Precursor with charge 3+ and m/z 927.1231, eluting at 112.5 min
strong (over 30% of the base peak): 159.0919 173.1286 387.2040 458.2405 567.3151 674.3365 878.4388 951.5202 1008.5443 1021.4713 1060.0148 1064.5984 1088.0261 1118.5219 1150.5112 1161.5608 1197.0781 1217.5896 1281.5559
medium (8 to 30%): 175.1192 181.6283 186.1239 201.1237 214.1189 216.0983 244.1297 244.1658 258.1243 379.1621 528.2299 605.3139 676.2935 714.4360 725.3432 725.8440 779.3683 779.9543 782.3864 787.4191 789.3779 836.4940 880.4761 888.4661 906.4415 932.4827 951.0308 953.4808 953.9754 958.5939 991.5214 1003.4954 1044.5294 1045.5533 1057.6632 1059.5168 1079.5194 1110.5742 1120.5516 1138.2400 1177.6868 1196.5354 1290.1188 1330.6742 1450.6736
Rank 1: SIWAFGPDATGPNILVDDTLPSEVDK and a sodium ion in place of a proton (+21.982 Da), position not fixed by the fragments (low)
Assignments: 159.0919: immonium W; 173.1286: a2; 201.1237: b2; 244.1297: y2-18; 258.1243: internal WA; 387.2040: b3; 458.2405: b4; 528.2299: internal PSEVD; 605.3139: b5; 674.3365: y6; 787.4191: y7; 888.4661: y8; 1003.4954: y9; 1059.5168: y20^2; 1060.0148: y20^2+i; 1079.5194: y21-17^2; 1088.0261: y21^2; 1118.5219: y10; 1161.5608: y22^2; 1197.0781: y23^2; 1217.5896: y11; 1290.1188: y24^2; 1330.6742: y12

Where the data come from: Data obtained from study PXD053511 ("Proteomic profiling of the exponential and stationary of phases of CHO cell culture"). The biological material was derived from Cricetulus griseus. Experimental condition: strain: CHO-K1GS (non-antibody producing); material: cell pellet; medium: CD FortiCHO with 4 mM L-glutamine; treatment: cycloheximide before harvest; dose: 100 µg/ml for 5 min; time: 96 h (exponential phase). Proteins were proteolysed with trypsin. Measured on Orbitrap Eclipse (HCD).